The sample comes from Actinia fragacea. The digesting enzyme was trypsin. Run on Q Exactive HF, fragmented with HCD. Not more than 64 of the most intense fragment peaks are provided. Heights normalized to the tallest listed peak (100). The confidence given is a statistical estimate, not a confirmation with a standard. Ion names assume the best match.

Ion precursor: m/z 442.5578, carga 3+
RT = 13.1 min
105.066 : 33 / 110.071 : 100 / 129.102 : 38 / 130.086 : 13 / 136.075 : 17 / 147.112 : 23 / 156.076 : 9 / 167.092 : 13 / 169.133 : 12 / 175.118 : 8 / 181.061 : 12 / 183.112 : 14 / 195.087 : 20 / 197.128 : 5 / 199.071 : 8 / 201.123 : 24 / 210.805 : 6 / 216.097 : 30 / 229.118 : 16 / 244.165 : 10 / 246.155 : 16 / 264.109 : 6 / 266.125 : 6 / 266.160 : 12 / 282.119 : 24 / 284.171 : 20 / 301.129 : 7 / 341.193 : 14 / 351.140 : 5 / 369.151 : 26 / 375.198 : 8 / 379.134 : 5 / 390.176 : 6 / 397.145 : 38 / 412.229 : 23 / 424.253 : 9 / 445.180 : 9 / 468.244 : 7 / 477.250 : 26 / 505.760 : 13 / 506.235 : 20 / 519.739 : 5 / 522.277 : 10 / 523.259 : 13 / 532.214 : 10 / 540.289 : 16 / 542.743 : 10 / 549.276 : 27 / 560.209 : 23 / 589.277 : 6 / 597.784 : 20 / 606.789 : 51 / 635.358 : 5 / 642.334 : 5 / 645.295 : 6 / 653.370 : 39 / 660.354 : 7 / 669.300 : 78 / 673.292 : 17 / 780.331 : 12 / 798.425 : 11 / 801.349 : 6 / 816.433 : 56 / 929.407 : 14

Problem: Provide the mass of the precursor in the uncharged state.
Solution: Mass (neutral) 1324.652 Da, computed as (m/z − 1.00728) × 3.

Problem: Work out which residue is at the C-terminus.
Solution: K, that is, lysine.

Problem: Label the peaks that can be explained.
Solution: [(147.112, "y1 +K"), (284.171, "y2 +H"), (341.193, "y3 +G"), (412.229, "y4 +A"), (540.289, "y5 +Q"), (653.370, "y6 +I"), (816.433, "y7 +Y"), (477.250, "y8++ +H"), (505.760, "y9++ +G"), (549.276, "y10++ +S"), (606.789, "y11++ +D"), (229.118, "b2 +ID"), (673.292, "b6"), (129.102, "y1-H2O"), (130.086, "y1-NH3"), (266.160, "y2-H2O"), (523.259, "y5-NH3"), (597.784, "y11-H2O++"), (201.123, "a2"), (645.295, "a6"), (167.092, "internal GH-CO"), (195.087, "internal GH"), (264.109, "internal SGH-H2O"), (266.125, "internal AGH"), (282.119, "internal SGH"), (301.129, "internal HY"), (397.145, "internal DSGH"), (445.180, "internal SGHY"), (110.071, "immonium H"), (136.075, "immonium Y")]

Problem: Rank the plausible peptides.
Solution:
#1 IDSGHYIQAGHK, 99%

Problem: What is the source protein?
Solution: Uncharacterized protein LOC116287130 isoform X1 (LOC116287130, A0A6P8HAV6, Actinia tenebrosa), residues 547 to 558.

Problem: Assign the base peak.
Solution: For m/z 110.071, the assignment is immonium H: the immonium ion of histidine.